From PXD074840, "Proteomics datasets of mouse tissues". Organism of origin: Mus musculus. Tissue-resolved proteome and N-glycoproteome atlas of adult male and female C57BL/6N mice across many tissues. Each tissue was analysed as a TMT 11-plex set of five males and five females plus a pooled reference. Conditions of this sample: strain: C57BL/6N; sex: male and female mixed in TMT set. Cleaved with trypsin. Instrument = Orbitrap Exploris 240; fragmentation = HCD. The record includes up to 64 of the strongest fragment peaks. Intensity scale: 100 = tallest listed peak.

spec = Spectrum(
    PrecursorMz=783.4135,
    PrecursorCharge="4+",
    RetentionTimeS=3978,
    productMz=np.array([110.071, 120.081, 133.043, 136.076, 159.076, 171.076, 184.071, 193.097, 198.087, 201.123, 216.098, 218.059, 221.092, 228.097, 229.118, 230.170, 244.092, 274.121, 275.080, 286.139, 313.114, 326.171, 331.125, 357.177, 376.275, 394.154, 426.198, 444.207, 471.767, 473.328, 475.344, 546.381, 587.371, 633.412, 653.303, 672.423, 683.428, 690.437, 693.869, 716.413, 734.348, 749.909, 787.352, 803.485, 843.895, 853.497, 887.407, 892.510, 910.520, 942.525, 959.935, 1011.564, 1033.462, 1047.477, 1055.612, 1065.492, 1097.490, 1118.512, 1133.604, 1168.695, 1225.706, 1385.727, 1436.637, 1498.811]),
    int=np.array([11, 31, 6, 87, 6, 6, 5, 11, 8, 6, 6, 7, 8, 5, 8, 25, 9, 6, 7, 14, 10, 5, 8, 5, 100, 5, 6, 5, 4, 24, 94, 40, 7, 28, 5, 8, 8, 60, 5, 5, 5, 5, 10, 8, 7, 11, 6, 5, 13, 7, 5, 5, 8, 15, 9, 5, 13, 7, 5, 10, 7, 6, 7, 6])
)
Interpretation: IDGASPLDK[TMT6plex]VC[Carbamidomethyl]LIGC[Carbamidomethyl]GFSTGYGSAVK[TMT6plex]
Probability correct: 99%
Modified residues: a TMT 6/10/11-plex tag on K9, carbamidomethylation on C11, carbamidomethylation on C15 and a TMT 6/10/11-plex tag on K26
Elemental formula: C132[13C]8H226N32[15N]2O42S2
Calculated mass: 3129.6244 Da
Backbone bonds with an ion: 15 of 25
Protein's organism: Mus musculus
Measured neutral mass: 3129.625 Da
Fragment ions:
376.28  y1
475.34  y2
136.08  Imm-Y
690.44  y5
546.38  y3
120.08  Imm-F
633.41  y4
230.17  intact tag
286.14  b3
910.52  y7
193.10  GY-28 internal
853.50  y6
244.09  DGA internal
229.12  b2
331.13  DGAS internal
672.42  y5-18
683.43  PLDK[TMT6plex] internal
221.09  GY internal
198.09  GAS-18 internal
218.06  GC[Carbamidomethyl] internal
1225.71  b10
942.53  PLDK[TMT6plex]VC[Carbamidomethyl] internal
275.08  GC[Carbamidomethyl]G internal
274.12  C[Carbamidomethyl]L internal
159.08  AS internal
216.10  GAS internal
1498.81  b12
1385.73  b11
426.20  b5-18
201.12  a2
133.04  Imm-C(cam)
749.91  b12^2
1011.56  y8
892.51  y7-18
444.21  b5
357.18  b4
326.17  PLD internal